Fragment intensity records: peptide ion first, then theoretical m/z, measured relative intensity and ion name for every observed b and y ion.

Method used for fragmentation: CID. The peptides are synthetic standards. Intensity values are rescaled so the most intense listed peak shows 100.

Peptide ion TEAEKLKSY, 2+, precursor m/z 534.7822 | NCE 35
182.081:27 "y(1)" | 231.098:17 "b(2)" |
269.113:29 "y(2)" | 280.140:1 "b(5) 2+" |
302.135:6 "b(3)" | 319.697:3 "y(5) 2+" |
336.682:2 "b(6) 2+" | 384.219:5 "y(6) 2+" |
397.208:7 "y(3)" | 400.729:8 "b(7) 2+" |
419.737:36 "y(7) 2+" | 431.177:8 "b(4)" |
444.245:100 "b(8) 2+" | 484.258:10 "y(8) 2+" |
510.292:12 "y(4)" | 559.272:3 "b(5)" |
638.387:10 "y(5)" | 672.356:19 "b(6)" |
767.430:13 "y(6)" | 800.451:23 "b(7)" |
838.467:34 "y(7)" | 887.483:16 "b(8)"

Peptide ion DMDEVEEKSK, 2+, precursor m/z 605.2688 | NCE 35
234.145:10 "y(2)" | 247.075:13 "b(2)" |
360.200:3 "y(6) 2+" | 362.102:27 "b(3)" |
362.240:27 "y(3)" | 424.722:10 "y(7) 2+" |
482.235:49 "y(8) 2+" | 488.700:4 "b(8) 2+" |
491.144:48 "b(4)" | 491.282:48 "y(4)" |
547.755:100 "y(9) 2+" | 590.213:17 "b(5)" |
620.325:34 "y(5)" | 719.255:74 "b(6)" |
719.393:74 "y(6)" | 848.298:34 "b(7)" |
848.436:34 "y(7)" | 963.463:40 "y(8)" |
976.393:1 "b(8)" | 1063.425:13 "b(9)" |
1094.503:1 "y(9)"

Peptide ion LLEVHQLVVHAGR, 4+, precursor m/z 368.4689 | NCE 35
147.417:1 "y(4) 3+" | 152.092:1 "y(3) 2+" |
175.119:1 "y(1)" | 180.440:1 "y(5) 3+" |
213.463:1 "y(6) 3+" | 220.622:2 "y(4) 2+" |
227.175:12 "b(2)" | 232.140:1 "y(2)" |
251.157:1 "y(7) 3+" | 270.156:1 "y(5) 2+" |
293.843:1 "y(8) 3+" | 296.676:2 "b(5) 2+" |
303.178:3 "y(3)" | 319.690:1 "y(6) 2+" |
339.530:7 "y(9) 3+" | 356.218:1 "b(3)" |
360.706:1 "b(6) 2+" | 372.553:2 "y(10) 3+" |
376.232:1 "y(7) 2+" | 390.233:1 "b(10) 3+" |
413.912:1 "b(11) 3+" | 415.567:100 "y(11) 3+" |
417.248:1 "b(7) 2+" | 432.919:1 "b(12) 3+" |
440.236:4 "y(4)" | 440.262:4 "y(8) 2+" |
453.261:82 "y(12) 3+" | 455.286:1 "b(4)" |
466.782:1 "b(8) 2+" | 508.791:3 "y(9) 2+" |
516.316:1 "b(9) 2+" | 539.305:1 "y(5)" |
558.325:2 "y(10) 2+" | 592.345:1 "b(5)" |
620.364:1 "b(11) 2+" | 622.847:1 "y(11) 2+" |
638.373:1 "y(6)" | 720.404:1 "b(6)" |
751.457:1 "y(7)" | 833.488:1 "b(7)" |
879.516:1 "y(8)" | 932.556:1 "b(8)"

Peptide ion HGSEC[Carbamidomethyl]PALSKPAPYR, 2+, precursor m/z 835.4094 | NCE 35
282.120:4 "b(3)" | 338.182:3 "y(2)" |
411.162:11 "b(4)" | 435.235:13 "y(3)" |
466.272:2 "y(8) 2+" | 470.203:2 "b(9) 2+" |
506.272:4 "y(4)" | 534.251:1 "b(10) 2+" |
550.317:6 "y(10) 2+" | 571.193:26 "b(5)" |
603.325:88 "y(5)" | 618.296:1 "b(12) 2+" |
630.332:15 "y(11) 2+" | 668.246:2 "b(6)" |
694.853:4 "y(12) 2+" | 731.420:28 "y(6)" |
738.369:38 "y(13) 2+" | 739.283:15 "b(7)" |
748.354:4 "b(14) 2+" | 766.880:89 "y(14) 2+" |
818.452:95 "y(7)" | 852.367:23 "b(8)" |
931.536:15 "y(8)" | 939.399:13 "b(9)" |
1002.573:5 "y(9)" | 1067.494:44 "b(10)" |
1099.626:100 "y(10)" | 1235.584:14 "b(12)" |
1259.656:42 "y(11)" | 1332.636:1 "b(13)" |
1388.699:17 "y(12)" | 1475.731:27 "y(13)" |
1495.700:7 "b(14)" | 1532.753:14 "y(14)"